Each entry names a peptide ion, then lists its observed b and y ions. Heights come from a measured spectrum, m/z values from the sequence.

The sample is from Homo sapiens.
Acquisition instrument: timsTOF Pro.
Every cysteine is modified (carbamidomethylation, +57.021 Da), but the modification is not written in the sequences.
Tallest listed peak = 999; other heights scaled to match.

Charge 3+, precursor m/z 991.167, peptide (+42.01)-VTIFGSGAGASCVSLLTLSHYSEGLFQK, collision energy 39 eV
818.44 164 y14++
991.51 999 y17++
1275.63 354 b25++
1308.64 708 y25++

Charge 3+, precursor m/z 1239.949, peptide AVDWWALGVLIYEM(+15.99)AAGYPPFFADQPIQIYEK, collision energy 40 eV
439.22 597 y3
842.42 270 b7
846.94 999 y14++
890.50 641 y7
956.98 478 y16++
1692.86 57 y14

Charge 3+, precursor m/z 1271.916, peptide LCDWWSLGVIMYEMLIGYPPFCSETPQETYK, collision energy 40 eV
389.15 606 b3
411.22 606 y3
575.23 999 b4
792.36 909 y13++
866.43 623 y7
902.40 385 y15++
958.94 786 y16++
961.42 475 b7
1082.50 434 y9
1117.51 475 b9
1230.60 180 b10
1349.12 623 y22++
1583.70 360 y13

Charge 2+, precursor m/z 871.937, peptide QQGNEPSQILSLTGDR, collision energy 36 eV
347.17 463 y3
448.22 999 y4
557.23 492 b5
561.30 652 y5
648.33 558 y6
741.32 391 b7
761.42 739 y7
874.50 550 y8
1089.59 261 y10
1186.64 246 y11
1315.69 174 y12

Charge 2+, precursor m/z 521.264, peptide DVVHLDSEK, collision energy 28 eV
314.17 480 b3
363.19 621 y3
451.23 307 b4
478.21 749 y4
564.31 878 b5
591.30 999 y5
679.34 544 b6
728.36 423 y6
766.37 135 b7
827.43 960 y7
895.42 768 b8

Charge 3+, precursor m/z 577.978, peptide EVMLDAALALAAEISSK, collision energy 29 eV
229.12 682 b2
321.18 999 y3
360.16 870 b3
409.73 687 y8++
434.26 475 y4
537.31 208 y11++
563.30 326 y5
634.34 994 y6
659.31 648 b6
705.38 821 y7
730.34 237 b7
818.46 311 y8
843.43 267 b8
889.50 435 y9
914.47 242 b9
1002.58 203 y10
1144.66 603 y12

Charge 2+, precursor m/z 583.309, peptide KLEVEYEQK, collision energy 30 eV
242.19 426 b2
275.17 353 y2
371.23 519 b3
404.21 250 y3
470.30 328 b4
567.28 735 y4
599.34 543 b5
696.32 328 y5
762.40 328 b6
795.39 255 y6
891.45 279 b7
924.43 999 y7
1019.50 240 b8
1037.52 480 y8

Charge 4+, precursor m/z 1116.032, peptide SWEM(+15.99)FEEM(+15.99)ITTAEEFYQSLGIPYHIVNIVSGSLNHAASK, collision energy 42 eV
403.16 322 b3
535.78 410 y11++
550.20 573 b4
592.33 581 y12++
697.27 397 b5
826.31 330 b6
827.44 255 y8
884.46 410 y9
954.01 573 y18++
955.35 155 b7
1039.06 999 y20++
1095.61 468 y21++
1102.39 389 b8
1139.12 234 y22++
1417.57 263 b11

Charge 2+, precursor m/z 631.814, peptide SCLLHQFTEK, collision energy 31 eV
248.07 527 b2
361.15 932 b3
377.20 484 y3
474.24 484 b4
524.27 576 y4
611.30 570 b5
652.33 803 y5
739.36 67 b6
789.39 325 y6
886.42 484 b7
902.47 999 y7
987.47 392 b8
1015.56 435 y8
1116.51 386 b9

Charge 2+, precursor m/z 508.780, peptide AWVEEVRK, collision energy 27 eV
258.12 999 b2
303.21 701 y2
402.28 749 y3
486.23 701 b4
531.32 701 y4
660.37 910 y5
759.44 822 y6
870.45 556 b7
945.52 81 y7